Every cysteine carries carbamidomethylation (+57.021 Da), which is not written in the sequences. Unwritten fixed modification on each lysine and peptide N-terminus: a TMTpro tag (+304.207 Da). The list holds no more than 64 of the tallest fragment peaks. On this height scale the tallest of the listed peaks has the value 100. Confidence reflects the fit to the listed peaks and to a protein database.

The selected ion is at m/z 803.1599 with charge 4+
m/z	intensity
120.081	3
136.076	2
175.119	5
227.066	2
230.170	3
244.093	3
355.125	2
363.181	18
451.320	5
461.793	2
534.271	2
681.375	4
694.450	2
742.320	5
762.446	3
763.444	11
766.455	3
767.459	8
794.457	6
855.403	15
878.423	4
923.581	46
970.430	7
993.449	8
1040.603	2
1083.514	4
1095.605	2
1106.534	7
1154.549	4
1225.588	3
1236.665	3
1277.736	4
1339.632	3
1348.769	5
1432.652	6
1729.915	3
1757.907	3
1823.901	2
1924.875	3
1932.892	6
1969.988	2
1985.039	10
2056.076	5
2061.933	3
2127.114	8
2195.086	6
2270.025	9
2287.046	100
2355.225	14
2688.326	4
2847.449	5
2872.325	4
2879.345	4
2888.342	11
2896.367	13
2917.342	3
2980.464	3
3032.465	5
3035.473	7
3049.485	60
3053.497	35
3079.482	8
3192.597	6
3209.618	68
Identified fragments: -
Proposed peptide: no reliable match
Neutral mass: 3208.610 Da

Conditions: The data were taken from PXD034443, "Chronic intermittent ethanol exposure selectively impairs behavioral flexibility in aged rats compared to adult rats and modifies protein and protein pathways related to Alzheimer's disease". The material is from Rattus norvegicus. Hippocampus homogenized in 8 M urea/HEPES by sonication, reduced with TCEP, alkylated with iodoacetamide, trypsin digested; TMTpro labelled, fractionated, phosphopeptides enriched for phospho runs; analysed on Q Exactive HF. Sample details: material: hippocampus; time: aged (70 weeks old at start); tmt mix: ethanol gavage and water gavage rats; fraction: 7. Digestion protease: trypsin. These spectra were measured on Q Exactive HF.